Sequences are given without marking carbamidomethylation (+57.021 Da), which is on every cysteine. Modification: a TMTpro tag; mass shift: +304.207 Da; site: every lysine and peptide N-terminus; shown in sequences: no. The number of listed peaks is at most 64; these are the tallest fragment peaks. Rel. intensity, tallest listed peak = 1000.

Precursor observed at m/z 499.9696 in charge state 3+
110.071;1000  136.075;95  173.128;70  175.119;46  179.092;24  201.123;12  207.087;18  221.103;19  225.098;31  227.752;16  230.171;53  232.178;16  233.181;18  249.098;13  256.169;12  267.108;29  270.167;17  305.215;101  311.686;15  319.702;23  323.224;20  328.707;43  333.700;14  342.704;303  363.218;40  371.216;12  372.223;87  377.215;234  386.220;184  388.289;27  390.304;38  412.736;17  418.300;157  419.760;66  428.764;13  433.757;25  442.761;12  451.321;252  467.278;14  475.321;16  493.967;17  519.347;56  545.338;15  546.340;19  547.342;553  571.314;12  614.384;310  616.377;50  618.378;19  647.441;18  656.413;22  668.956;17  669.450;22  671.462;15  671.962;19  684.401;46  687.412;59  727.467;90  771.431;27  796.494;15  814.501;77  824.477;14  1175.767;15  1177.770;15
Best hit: LEHSLYK (85%); or anything else (15%)
Modified residues: only the fixed ones
Elemental formula: C57[13C]14H114N12[15N]4O18
Calculated mass: 1496.8848 Da
Precursor error: +1.4 ppm
Matched intensity: 81%
Cleavages seen: 6 of 6
Order not fixed by the main ion series: none
Identified fragments:
imm H	110.071
imm Y	136.075
int(SL-CO)	173.128
int(SL)	201.123
int(HS-H2O)	207.087
int(HS)	225.098
int(EH-H2O)	249.098
int(EH)	267.108
intact tag	305.215
b3-H2O(2+)	333.700
b3(2+)	342.704
b4-H2O(2+)	377.215
b4(2+)	386.220
a1	390.304
b1	418.300
b5-H2O(2+)	433.757
b5(2+)	442.761
y1	451.321
y5-H2O(2+)	467.278
precursor-H2O(3+)	493.967
a2	519.347
b2	547.342
y2	614.384
a3	656.413
b3	684.401
y3	727.467
b4	771.431
y4-H2O	796.494
y4	814.501

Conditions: Taxon: Homo sapiens. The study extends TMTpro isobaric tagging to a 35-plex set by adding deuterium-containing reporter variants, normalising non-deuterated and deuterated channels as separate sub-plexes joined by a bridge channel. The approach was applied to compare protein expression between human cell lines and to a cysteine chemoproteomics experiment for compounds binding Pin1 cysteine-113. Recorded for this sample: material: cells. Proteins were cut into peptides with trypsin. These are HCD spectra.